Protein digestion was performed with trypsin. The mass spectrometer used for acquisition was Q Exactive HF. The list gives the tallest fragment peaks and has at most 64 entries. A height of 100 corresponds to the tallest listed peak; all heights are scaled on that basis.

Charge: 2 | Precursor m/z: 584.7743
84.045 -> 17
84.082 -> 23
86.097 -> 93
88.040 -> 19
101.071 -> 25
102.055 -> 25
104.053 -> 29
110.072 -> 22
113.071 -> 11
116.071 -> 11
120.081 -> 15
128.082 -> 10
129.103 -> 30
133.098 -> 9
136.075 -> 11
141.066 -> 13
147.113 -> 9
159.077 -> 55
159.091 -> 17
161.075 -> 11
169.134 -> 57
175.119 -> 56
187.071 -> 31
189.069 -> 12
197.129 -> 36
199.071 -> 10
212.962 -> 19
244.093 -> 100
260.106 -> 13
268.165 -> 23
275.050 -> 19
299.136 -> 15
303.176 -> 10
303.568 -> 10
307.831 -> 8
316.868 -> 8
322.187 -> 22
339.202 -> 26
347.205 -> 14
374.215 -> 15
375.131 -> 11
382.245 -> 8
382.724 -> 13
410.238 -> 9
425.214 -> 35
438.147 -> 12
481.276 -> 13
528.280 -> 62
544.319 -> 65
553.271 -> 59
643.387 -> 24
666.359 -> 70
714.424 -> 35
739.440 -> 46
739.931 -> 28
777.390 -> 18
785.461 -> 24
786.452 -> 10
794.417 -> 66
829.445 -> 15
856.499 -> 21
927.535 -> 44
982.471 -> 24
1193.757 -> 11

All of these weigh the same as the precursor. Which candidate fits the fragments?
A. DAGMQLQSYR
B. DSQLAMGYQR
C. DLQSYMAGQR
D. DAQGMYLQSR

DAGMQLQSYR (A).

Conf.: 0.99
Assignments:
  175.12 y1+
  425.21 y3+
  553.27 y4+
  666.36 y5+
  794.42 y6+
  982.47 y8+
  187.07 b2+
  244.09 b3+
  375.13 b4+
  777.39 y6-NH3+
  88.04 a1+
  159.08 a2+
  161.08 int GM-CO
  189.07 int GM
  260.11 int MQ
  84.05 Q-NH3 immonium
  86.10 L/I immonium
  101.07 Q immonium
  104.05 M immonium
  136.08 Y immonium